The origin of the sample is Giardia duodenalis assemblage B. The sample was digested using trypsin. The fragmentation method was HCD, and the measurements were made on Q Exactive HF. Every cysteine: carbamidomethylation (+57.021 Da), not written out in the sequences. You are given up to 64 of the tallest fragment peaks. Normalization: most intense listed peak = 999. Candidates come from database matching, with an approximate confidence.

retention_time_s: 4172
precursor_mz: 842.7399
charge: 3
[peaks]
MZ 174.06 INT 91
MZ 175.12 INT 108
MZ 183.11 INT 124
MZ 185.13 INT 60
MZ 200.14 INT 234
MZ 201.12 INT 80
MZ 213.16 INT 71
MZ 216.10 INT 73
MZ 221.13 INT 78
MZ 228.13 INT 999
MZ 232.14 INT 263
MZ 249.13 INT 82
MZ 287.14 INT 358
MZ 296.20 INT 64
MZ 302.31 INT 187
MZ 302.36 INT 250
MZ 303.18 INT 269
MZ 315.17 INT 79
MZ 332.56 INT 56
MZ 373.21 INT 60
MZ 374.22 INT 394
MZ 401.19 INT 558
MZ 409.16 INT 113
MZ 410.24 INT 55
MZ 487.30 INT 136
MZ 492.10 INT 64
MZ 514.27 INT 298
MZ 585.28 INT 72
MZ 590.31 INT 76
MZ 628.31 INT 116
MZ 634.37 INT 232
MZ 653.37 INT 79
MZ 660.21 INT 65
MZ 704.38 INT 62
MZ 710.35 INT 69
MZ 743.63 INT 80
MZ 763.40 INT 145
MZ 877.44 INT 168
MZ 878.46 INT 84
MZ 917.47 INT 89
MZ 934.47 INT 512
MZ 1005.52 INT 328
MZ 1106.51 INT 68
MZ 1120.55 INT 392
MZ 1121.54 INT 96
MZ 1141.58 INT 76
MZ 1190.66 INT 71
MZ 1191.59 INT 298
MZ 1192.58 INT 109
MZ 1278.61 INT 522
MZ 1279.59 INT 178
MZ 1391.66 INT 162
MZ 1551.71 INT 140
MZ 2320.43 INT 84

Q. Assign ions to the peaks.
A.
- y1, 175.12
- y2, 232.14
- y3, 303.18
- y4, 374.22
- y5, 487.30
- y6, 634.37
- y7, 763.40
- y8, 877.44
- y9, 934.47
- y10, 1005.52
- y11, 1120.55
- y12, 1191.59
- y13, 1278.61
- y15, 1551.71
- b1, 174.06
- b2, 287.14
- b3, 401.19
- b4, 514.27
- b6, 628.31
- y7-H2O++, 373.21
- b7-NH3, 710.35
- int. LS-H2O, 183.11
- int. LA, 185.13
- int. LN-CO, 200.14
- int. LS, 201.12
- int. FT-CO, 221.13
- int. LN, 228.13
- int. FT, 249.13

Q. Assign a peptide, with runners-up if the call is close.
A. (+42.01)-MLNIGGVFTCLSADAGNEFLAAGR
P(correct): 99%

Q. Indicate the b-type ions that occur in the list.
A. b1, b2, b3, b4 and b6.

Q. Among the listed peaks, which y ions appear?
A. y1, y2, y3, y4, y5, y6, y7, y8, y9, y10, y11, y12, y13 and y15.

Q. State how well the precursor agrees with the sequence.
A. The mass error is -2.5 ppm, as the calculated m/z is 842.7420.

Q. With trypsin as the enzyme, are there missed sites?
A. No, none.